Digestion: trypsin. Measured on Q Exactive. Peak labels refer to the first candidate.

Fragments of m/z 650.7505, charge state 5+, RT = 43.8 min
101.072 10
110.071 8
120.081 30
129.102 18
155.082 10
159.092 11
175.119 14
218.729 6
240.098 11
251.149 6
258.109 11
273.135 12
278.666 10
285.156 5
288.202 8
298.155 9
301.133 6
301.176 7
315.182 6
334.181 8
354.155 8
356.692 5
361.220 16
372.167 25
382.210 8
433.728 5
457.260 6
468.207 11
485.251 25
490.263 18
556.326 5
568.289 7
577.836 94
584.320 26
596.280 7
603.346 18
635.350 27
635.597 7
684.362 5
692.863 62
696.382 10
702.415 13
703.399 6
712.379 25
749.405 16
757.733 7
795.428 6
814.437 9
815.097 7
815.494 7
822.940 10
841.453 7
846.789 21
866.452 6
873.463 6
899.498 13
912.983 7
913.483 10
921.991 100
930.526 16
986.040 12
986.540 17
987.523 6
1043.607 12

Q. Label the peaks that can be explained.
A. imm(Q) (101.072) | imm(H) (110.071) | imm(F) (120.081) | int(PG) (155.082) | imm(W) (159.092) | y1+ (175.119) | int(HL) (251.149) | int(GLN) (285.156) | int(WK) (315.182) | b3-H2O+ (354.155) | b6++ (356.692) | y3+ (361.220) | b3+ (372.167) | int(VQPG) (382.210) | b8++ (433.728) | a4+ (457.260) | b4+ (485.251) | y4+ (490.263) | a5+ (556.326) | int(PGLNW) (568.289) | y10++ (577.836) | b5+ (584.320) | y11++ (635.350) | y12++ (692.863) | int(PGLNWK) (696.382) | b6+ (712.379) | y13++ (749.405) | y19+++ (757.733) | y20+++ (795.428) | y21+++ (814.437) | y14++ (822.940) | y22+++ (846.789) | b8+ (866.452) | y15++ (873.463) | y8+ (899.498) | y16-H2O++ (912.983) | y16-NH3++ (913.483) | y16++ (921.991) | y17++ (986.040) | y17++ isotope (986.540)

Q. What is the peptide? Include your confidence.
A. FSHLVQPGLNWKPTFIDDVRPVNVESVR
ID confidence: 0.99
Probable co-eluting peptide: EQIDLVISDLR, 2+, precursor 650.86. Ions: b2+ (258.109) | y2+ (288.202) | y5+ (603.346) | y6+ (702.415) | y7+ (815.494) | y8+ (930.526) | y9+ (1043.607)